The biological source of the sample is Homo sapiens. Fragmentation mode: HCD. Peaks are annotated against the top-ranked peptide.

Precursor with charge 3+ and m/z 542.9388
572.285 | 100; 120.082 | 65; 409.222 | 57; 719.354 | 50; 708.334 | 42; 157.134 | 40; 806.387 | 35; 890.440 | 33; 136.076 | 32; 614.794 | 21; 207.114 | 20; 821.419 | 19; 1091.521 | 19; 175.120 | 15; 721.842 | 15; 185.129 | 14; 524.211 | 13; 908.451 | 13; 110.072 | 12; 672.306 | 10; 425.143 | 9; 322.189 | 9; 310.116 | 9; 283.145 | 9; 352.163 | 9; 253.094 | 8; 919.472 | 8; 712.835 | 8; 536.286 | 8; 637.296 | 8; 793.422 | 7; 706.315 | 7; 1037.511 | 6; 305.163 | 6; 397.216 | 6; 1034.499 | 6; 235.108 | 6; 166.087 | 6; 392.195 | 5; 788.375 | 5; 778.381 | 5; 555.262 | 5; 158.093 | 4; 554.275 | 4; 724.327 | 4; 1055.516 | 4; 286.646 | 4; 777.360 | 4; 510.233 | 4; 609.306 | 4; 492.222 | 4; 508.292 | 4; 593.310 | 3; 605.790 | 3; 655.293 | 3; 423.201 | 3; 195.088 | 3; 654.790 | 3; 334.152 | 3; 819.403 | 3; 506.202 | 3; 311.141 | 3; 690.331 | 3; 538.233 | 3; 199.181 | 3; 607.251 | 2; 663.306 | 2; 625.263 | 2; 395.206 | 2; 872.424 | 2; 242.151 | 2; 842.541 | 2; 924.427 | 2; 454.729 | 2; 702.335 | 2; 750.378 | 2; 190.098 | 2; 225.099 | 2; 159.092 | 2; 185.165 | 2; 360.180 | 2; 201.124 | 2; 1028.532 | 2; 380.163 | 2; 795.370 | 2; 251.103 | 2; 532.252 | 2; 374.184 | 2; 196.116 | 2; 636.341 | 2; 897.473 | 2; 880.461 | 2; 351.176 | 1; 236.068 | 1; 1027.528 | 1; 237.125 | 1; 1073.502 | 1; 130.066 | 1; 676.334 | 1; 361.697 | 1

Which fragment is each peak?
[(175.120, "y1"), (322.189, "y2"), (409.222, "y3"), (572.285, "y4"), (286.646, "y4++"), (719.354, "y5"), (360.180, "y5++"), (806.387, "y6"), (919.472, "y7"), (1034.499, "y8"), (1091.521, "y9"), (614.794, "y10++"), (672.306, "y11++"), (721.842, "y12++"), (778.381, "y13++"), (185.129, "b2"), (536.286, "b5"), (593.310, "b6"), (708.334, "b7"), (821.419, "b8"), (908.451, "b9"), (454.729, "b9++"), (1055.516, "b10"), (158.093, "y1-NH3"), (305.163, "y2-NH3"), (392.195, "y3-NH3"), (554.275, "y4-H2O"), (555.262, "y4-NH3"), (351.176, "y5-H2O++"), (788.375, "y6-H2O"), (1073.502, "y9-H2O"), (605.790, "y10-H2O++"), (663.306, "y11-H2O++"), (712.835, "y12-H2O++"), (690.331, "b7-H2O"), (890.440, "b9-H2O"), (1037.511, "b10-H2O"), (157.134, "a2"), (508.292, "a5"), (793.422, "a8"), (880.461, "a9"), (1027.528, "a10"), (195.088, "int HG"), (201.124, "int IS"), (207.114, "int SF-CO"), (225.099, "int DH-CO"), (235.108, "int SF"), (251.103, "int YS"), (253.094, "int DH"), (283.145, "int FY-CO"), (310.116, "int DHG"), (311.141, "int FY"), (352.163, "int VDH"), (423.201, "int HGDI"), (425.143, "int DHGD"), (110.072, "imm H"), (120.082, "imm F"), (136.076, "imm Y")]

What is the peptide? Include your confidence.
ALVDHGDISFYSFR
Certainty: 99%

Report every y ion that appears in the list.
y1, y2, y3, y4, y5, y6, y7, y8, y9, y10, y11, y12 and y13.

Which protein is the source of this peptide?
tRNA-splicing endonuclease subunit Sen54 (TSEN54, Q7Z6J9), residues 503 to 516.

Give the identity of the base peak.
m/z 572.285 represents y4, namely the last 4 residues (YSFR), charge 1+.

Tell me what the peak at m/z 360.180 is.
That peak, m/z 360.180, is y5++: the last 5 residues (FYSFR), charge 2+.